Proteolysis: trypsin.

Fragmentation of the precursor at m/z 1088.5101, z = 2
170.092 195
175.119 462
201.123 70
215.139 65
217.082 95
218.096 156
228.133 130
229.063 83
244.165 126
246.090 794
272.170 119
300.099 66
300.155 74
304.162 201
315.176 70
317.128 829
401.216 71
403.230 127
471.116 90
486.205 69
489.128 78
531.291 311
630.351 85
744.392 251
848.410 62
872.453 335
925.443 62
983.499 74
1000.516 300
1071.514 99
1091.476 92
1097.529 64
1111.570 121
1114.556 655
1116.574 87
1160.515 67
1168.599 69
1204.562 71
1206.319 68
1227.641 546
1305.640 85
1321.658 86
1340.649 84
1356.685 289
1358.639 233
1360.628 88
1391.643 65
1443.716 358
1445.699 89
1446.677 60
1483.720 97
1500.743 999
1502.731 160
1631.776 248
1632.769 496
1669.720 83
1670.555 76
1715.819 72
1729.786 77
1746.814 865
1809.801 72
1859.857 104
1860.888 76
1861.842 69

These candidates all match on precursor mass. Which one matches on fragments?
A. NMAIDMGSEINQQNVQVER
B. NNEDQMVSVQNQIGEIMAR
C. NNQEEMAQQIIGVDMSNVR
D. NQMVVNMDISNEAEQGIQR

A.

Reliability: 99%
Annotated peaks: 175.119 is y1 +R, 304.162 is y2 +E, 403.230 is y3 +V, 531.291 is y4 +Q, 630.351 is y5 +V, 744.392 is y6 +N, 872.453 is y7 +Q, 1000.516 is y8 +Q, 1114.556 is y9 +N, 1227.641 is y10 +I, 1356.685 is y11 +E, 1443.716 is y12 +S, 1500.743 is y13 +G, 1631.776 is y14 +M, 1746.814 is y15 +D, 246.090 is b2 +NM, 317.128 is b3 +A, 983.499 is y8-NH3, 1097.529 is y9-NH3, 1483.720 is y13-NH3, 1729.786 is y15-NH3, 229.063 is b2-NH3, 300.099 is b3-NH3, 218.096 is a2, 217.082 is internal SE, 228.133 is internal IN, 300.155 is internal AID